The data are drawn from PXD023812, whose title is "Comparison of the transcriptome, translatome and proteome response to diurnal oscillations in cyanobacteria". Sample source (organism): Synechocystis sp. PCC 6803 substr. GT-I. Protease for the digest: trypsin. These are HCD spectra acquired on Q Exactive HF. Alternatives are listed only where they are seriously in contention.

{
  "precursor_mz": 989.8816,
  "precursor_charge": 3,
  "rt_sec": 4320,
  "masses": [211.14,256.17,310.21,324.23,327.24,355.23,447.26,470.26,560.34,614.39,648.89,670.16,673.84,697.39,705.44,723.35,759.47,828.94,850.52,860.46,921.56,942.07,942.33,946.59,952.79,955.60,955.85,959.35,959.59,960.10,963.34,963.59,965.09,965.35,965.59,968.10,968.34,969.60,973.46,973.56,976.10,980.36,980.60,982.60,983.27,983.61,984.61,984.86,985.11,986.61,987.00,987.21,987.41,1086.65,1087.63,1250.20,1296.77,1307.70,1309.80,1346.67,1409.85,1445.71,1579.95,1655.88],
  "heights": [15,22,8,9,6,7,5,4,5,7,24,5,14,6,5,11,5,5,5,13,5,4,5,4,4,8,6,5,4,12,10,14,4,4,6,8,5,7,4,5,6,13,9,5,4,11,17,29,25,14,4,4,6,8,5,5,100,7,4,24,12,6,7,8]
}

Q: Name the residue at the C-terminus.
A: Lysine, written K.

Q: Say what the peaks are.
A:
y(4): 447.26
y(5) +L: 560.34
y(6) +H: 697.39
y(7) +Y: 860.46
y(8) +I: 973.56
y(11) +PIL: 1296.77
y(11)^2: 648.89
y(12) +I: 1409.85
y(12)^2: 705.44
y(14) +GL: 1579.95
b(3) +IAA: 256.17
b(4) +V: 355.23
b(5) +D: 470.26
b(10): 973.46
b(15): 1445.71
a(4): 327.24
LIP internal: 324.23

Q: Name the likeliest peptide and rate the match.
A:
#1 IAAVDGQGNFLSSQGLIPILIYHLATQK [99%]

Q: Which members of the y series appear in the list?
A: y4, y5, y6, y7, y8, y11, y12 and y14.